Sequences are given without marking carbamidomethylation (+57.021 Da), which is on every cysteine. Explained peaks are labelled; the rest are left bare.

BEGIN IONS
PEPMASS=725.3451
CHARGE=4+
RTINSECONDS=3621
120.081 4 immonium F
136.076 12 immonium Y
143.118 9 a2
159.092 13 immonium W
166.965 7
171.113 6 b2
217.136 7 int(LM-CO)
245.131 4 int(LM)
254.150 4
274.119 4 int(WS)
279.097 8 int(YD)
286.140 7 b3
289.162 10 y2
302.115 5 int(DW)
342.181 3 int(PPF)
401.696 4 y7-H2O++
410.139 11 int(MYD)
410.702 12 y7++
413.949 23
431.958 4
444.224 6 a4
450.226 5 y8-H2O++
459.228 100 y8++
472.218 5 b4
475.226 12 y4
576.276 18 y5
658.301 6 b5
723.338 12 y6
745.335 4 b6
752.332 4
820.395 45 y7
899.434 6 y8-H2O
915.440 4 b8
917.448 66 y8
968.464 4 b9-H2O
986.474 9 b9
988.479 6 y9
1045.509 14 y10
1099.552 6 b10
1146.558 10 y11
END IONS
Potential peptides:
  AVDWWSLGALMYDMLTGAPPFTGENR (99%)
Molecular formula: C132H192N32O38S2; Calculated monoisotopic mass: 2897.3517 Da; Precursor mass error: -0.1 ppm; Share of listed intensity explained: 91%; Species: Homo sapiens; Measured neutral mass: 2897.351 Da

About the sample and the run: The sample originates from Homo sapiens. enzyme=trypsin. The fragmentation method was HCD.